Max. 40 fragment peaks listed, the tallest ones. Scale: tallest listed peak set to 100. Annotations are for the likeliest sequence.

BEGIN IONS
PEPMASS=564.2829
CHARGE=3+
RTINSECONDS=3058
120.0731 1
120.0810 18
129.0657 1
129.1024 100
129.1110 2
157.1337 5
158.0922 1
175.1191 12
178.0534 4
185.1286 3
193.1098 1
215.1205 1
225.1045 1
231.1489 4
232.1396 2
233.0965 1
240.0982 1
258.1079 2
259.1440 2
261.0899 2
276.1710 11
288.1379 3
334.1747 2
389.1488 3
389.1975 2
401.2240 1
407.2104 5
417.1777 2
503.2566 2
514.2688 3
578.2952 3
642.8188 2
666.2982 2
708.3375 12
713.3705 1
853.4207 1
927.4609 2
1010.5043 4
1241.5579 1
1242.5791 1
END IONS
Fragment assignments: 175.12 -> y1 | 503.26 -> y4 | 401.22 -> y7++ | 514.27 -> y9++ | 578.30 -> y10++ | 642.82 -> y11++ | 708.34 -> y12++ | 276.17 -> b2 | 407.21 -> b3 | 158.09 -> y1-NH3 | 713.37 -> y6-NH3 | 1010.50 -> y9-NH3 | 259.14 -> b2-NH3 | 389.20 -> b3-H2O | 1242.58 -> b11-NH3 | 389.15 -> int(MEQ) | 120.08 -> F immonium
Top hit: FKMEQPEAARAQER (99%)
Molecular formula: C71H115N23O23S; Calculated monoisotopic mass: 1689.8257 Da; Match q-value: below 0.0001; Source protein: Uncharacterized protein (LtaPh_2005600, A0A640KEI6); Taxon: Leishmania tarentolae; Order taken from the database: F1-K2, P6-E7, A8-R10, A11-E13

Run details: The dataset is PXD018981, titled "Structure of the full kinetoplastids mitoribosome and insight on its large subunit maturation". Organisms in this study: Leishmania tarentolae and Trypanosoma cruzi cruzi. Cryo-EM study of mitoribosomes purified from the kinetoplastid parasites Leishmania tarentolae and Trypanosoma cruzi. Proteomics of the purified mitoribosome samples identifies their protein composition. The two species are analysed separately, without a treatment comparison. The peptides come from proteins digested with trypsin. The instrument was Q Exactive, and the fragmentation method was HCD.